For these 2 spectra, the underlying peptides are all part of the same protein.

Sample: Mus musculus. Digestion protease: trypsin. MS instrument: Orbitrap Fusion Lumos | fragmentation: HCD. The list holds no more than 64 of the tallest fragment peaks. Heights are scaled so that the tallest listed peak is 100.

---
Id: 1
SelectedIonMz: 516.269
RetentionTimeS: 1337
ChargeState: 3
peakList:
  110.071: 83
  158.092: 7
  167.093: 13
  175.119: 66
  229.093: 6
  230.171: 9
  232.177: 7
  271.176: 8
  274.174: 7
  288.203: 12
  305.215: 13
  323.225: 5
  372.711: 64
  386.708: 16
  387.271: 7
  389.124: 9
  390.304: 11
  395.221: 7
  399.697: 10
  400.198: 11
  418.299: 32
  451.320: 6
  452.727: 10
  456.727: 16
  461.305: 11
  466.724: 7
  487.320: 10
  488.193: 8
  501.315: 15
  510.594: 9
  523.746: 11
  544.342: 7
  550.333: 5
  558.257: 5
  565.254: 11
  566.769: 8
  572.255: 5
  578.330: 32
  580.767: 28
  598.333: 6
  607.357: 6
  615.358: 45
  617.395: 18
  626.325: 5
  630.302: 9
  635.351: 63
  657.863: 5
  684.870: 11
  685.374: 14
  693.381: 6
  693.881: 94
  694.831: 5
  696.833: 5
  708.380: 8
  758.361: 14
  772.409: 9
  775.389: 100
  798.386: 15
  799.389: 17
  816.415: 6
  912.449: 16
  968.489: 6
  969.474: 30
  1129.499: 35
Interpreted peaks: 775.389 -> y6 | 110.071 -> immonium H | 175.119 -> y1 | 635.351 -> b3 | 615.358 -> y5 | 1129.499 -> y9 | 578.330 -> b2 | 418.299 -> b1 | 969.474 -> y8 | 580.767 -> b7^2 | 456.727 -> y7^2 | 386.708 -> b4^2 | 912.449 -> y7 | 501.315 -> y4 | 758.361 -> y6-NH3 | 305.215 -> cleaved tag | 288.203 -> y2 | 565.254 -> y9^2 | 523.746 -> b6^2 | 390.304 -> a1 | 510.594 -> precursor-NH3^3 | 772.409 -> b4 | 389.124 -> int(C[Carbamidomethyl]NN) | 630.302 -> b8^2 | 271.176 -> y2-NH3 | 488.193 -> int(C[Carbamidomethyl]NNV) | 158.092 -> y1-NH3 | 466.724 -> b5^2 | 387.271 -> y3 | 598.333 -> y5-NH3 | 607.357 -> a3 | 229.093 -> int(NN) | 572.255 -> b7-NH3^2 | 550.333 -> a2
First choice: [TMTpro]-LC[Carbamidomethyl]GHC[Carbamidomethyl]NNVIR - almost certain

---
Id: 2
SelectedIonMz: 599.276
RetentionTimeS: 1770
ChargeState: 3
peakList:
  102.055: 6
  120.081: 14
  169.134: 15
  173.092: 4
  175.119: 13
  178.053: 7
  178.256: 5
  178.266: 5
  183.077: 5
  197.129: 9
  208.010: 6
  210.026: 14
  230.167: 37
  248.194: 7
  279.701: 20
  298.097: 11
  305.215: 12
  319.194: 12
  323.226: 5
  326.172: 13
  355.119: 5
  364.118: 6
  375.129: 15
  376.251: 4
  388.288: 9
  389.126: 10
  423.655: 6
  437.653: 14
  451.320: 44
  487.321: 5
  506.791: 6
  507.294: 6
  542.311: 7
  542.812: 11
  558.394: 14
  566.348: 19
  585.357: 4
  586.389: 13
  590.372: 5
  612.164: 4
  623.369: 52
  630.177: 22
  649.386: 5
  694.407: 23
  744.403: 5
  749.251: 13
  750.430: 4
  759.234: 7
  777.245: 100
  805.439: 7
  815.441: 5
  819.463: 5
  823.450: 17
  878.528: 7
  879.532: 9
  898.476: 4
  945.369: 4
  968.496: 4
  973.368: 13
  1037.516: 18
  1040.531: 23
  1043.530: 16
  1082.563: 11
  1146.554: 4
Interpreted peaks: 777.245 -> b6 | 623.369 -> y3 | 451.320 -> y1 | 694.407 -> y4 | 630.177 -> b5 | 566.348 -> y2 | 823.450 -> y5 | 169.134 -> int(PV-CO) | 437.653 -> b7^2 | 120.081 -> immonium F | 749.251 -> a6 | 973.368 -> b8 | 326.172 -> int(PVE) | 305.215 -> cleaved tag | 298.097 -> b2 | 389.126 -> b6^2 | 197.129 -> int(PV) | 805.439 -> y5-H2O | 759.234 -> b6-H2O | 102.055 -> immonium E | 355.119 -> b3 | 945.369 -> a8 | 612.164 -> b5-H2O
First choice: C[Carbamidomethyl]HGC[Carbamidomethyl]DFPVEAGDK[TMTpro] - almost certain

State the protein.
LIM domain-binding protein 3 (Ldb3, Q9JKS4).

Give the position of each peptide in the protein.
LCGHCNNVIR (546-555), CHGCDFPVEAGDK (665-677).

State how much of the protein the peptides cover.
23 of the 723 residues, or 3%.